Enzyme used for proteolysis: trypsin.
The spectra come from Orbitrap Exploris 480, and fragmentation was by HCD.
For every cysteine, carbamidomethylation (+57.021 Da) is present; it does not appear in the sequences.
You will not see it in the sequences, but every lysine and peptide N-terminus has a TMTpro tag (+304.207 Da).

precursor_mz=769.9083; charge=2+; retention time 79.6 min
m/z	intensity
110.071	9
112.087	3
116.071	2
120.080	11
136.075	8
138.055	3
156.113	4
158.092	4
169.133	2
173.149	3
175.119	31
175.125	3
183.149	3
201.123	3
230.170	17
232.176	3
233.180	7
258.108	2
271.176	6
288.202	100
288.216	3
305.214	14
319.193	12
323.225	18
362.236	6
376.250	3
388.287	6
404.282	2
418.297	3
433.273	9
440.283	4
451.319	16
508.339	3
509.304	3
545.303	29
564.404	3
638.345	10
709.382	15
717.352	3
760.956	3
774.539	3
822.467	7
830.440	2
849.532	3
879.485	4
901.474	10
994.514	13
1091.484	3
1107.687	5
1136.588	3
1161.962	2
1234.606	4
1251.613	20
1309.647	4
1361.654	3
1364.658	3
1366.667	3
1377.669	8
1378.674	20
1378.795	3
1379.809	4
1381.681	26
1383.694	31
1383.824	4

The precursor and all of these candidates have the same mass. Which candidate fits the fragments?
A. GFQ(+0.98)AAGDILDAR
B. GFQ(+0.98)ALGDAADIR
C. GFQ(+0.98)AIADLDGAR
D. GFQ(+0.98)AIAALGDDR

Answer: B
Matches (b and y ions) = 7 for A, 15 for B, 9 for C and 9 for D.

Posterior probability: 0.99
Fragment matches: 112.087 R-NH3 immonium, 120.080 F immonium, 158.092 y1-NH3, 175.119 y1, 258.108 int. DAA, 271.176 y2-NH3, 288.202 y2, 305.214 intact tag, 362.236 b1, 509.304 b2, 545.303 y5, 638.345 b3, 709.382 b4, 717.352 y7, 822.467 b5, 830.440 y8, 879.485 b6, 901.474 y9, 994.514 b7, 1136.588 b9, 1251.613 b10